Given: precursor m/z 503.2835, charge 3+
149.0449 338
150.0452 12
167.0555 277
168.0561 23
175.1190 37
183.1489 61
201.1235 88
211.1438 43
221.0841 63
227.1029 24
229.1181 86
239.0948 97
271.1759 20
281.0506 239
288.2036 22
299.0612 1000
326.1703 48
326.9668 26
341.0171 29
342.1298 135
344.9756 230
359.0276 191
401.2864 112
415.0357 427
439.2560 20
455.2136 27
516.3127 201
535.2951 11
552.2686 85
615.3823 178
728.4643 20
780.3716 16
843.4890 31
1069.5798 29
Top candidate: VEPLPEDIVDLIR, probability 0.99
Mods: none
Molecular formula: C68H114N16O22
Calculated monoisotopic mass: 1506.8294 Da
Error: -0.5 ppm
Backbone bonds with an ion: 10 of 12
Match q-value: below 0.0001
Protein match: Elongation factor 2 (fusA, A0A060HQK7)
Location: 524-536
Protein's organism: Nitrososphaera viennensis
Fragment assignments: 175.1190 = y1, 201.1235 = a2, 229.1181 = b2, 271.1759 = y2-NH3, 288.2036 = y2, 326.1703 = b3, 342.1298 = internal PED, 401.2864 = y3, 439.2560 = b4, 455.2136 = internal LPED, 516.3127 = y4, 535.2951 = y9++, 552.2686 = internal PLPED, 615.3823 = y5, 728.4643 = y6, 780.3716 = b7, 843.4890 = y7, 1069.5798 = y9

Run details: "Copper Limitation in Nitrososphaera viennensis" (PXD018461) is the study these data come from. Source organism: Nitrososphaera viennensis EN76. The protease used was trypsin. The spectra were recorded on Q Exactive Plus. Note that fragments of known charge are reported as if singly charged.